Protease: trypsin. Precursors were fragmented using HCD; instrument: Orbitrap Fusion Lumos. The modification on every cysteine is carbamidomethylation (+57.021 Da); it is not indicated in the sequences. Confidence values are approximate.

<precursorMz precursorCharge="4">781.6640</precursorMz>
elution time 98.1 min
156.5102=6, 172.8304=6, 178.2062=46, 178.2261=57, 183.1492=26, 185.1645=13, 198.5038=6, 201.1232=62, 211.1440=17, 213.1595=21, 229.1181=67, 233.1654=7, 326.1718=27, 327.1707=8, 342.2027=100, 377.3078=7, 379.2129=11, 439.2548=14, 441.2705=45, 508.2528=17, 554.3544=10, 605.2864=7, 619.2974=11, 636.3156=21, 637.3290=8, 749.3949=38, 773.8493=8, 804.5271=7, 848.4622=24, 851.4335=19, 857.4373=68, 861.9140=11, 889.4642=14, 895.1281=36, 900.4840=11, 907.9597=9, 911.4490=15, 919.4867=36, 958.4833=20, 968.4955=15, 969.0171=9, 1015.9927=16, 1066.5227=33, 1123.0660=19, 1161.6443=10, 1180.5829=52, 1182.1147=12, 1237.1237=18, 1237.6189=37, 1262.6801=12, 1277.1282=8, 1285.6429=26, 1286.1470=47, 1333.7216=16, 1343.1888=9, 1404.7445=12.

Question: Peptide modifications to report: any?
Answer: Yes, list a diglycine remnant of ubiquitin on K20.

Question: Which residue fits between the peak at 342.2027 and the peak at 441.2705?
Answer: The residue matching the gap of 99.0678 is valine (V), residue mass 99.0684.

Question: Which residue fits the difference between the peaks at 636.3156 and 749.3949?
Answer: The gap amounts to 113.0793; the matching residue is leucine or isoleucine (L/I) at residue mass 113.0841.

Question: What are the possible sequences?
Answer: DILVLPLDLTDTGSHEAATK[GG]AVLQEFGR
Match probability: 99%

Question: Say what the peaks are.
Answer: internal LP-CO at 183.1492; internal LV-CO at 185.1645; a(2)+ at 201.1232; internal LP at 211.1440; internal LV at 213.1595; b(2)+ at 229.1181; internal PLD at 326.1718; b(3)+ at 342.2027; y(3)+ at 379.2129; internal LPLD at 439.2548; b(4)+ at 441.2705; y(4)+ at 508.2528; b(5)+ at 554.3544; y(5)+ at 636.3156; y(6)+ at 749.3949; y(7)+ at 848.4622; b(16)-H2O++ at 851.4335; y(23)+++ at 857.4373; y(24)+++ at 895.1281; y(16)++ at 907.9597; y(17)++ at 958.4833; y(18)++ at 1015.9927; y(19)++ at 1066.5227; y(20)++ at 1123.0660; y(9)+ at 1161.6443; y(21)++ at 1180.5829; y(22)++ at 1237.1237; y(22)++ isotope at 1237.6189; y(10)+ at 1262.6801; y(23)-NH3++ at 1277.1282; y(23)++ at 1285.6429; y(23)++ isotope at 1286.1470; y(11)+ at 1333.7216; y(12)+ at 1404.7445